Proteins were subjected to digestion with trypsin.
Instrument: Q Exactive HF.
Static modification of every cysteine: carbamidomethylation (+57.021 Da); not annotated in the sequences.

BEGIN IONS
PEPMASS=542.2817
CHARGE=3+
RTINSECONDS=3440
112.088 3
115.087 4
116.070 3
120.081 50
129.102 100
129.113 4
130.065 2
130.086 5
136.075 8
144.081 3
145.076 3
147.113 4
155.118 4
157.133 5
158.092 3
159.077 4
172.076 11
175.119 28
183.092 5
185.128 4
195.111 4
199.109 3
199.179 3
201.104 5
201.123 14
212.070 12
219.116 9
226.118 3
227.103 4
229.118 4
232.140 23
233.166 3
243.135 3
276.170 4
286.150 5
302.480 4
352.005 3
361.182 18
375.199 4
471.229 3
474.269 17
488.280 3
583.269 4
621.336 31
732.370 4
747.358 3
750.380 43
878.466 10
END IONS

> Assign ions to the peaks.
120.08 [imm. F], 750.38 [y6], 621.34 [y5], 175.12 [y1], 232.14 [y2], 361.18 [y3], 474.27 [y4], 201.12 [DL-CO internal], 878.47 [y7], 227.10 [b2-NH3], 583.27 [b5-NH3], 129.11 [imm. R], 276.17 [FK internal], 229.12 [DL internal], 732.37 [y6-H2O], 226.12 [b2-H2O], 158.09 [y1-NH3], 747.36 [b6], 112.09 [imm. R-NH3], 243.14 [LE internal]

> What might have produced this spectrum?
KDLENFKEFIEGR
Confidence: 99%

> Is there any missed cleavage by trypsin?
Cleavage was missed after K1 and K7, for a total of 2.